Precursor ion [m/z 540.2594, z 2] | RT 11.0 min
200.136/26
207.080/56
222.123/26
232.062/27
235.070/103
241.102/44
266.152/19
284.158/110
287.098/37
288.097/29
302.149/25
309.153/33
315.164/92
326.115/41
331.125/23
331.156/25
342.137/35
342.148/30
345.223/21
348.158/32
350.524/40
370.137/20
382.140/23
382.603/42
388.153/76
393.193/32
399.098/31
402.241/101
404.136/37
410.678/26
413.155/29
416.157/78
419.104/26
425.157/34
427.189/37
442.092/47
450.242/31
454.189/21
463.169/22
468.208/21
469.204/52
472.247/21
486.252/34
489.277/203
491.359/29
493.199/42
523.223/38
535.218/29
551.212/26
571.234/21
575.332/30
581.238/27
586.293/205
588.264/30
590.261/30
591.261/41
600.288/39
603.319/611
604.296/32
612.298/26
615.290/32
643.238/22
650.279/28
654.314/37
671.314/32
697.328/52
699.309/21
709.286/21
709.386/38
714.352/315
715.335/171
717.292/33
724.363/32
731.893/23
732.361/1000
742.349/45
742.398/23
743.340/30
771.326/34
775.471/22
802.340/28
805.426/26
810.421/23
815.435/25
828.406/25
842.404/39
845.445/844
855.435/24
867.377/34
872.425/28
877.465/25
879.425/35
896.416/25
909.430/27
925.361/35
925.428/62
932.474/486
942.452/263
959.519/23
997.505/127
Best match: M(ox)SLENSGVAR
Est. probability: 0.99
Formula: C42H74N14O17S | Calculated monoisotopic mass: 1078.5077 Da | Error: -3.2 ppm | Share of listed intensity explained: 59% | Bonds covered: 7 of 9
Matched peaks:
* 207.080 = a2
* 284.158 = b3-CH4SO
* 315.164 = internal-SGVA
* 331.125 = internal-ENS
* 345.223 = y3
* 348.158 = b3
* 402.241 = y4
* 472.247 = y5-NH3
* 489.277 = y5
* 586.293 = y6-NH3
* 603.319 = y6
* 714.352 = y7-H2O
* 715.335 = y7-NH3
* 717.292 = b7-H2O
* 732.361 = y7
* 845.445 = y8
* 932.474 = y9

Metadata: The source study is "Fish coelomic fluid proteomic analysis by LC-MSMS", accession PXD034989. Proteolytic enzyme: trypsin. The instrument used was timsTOF Pro.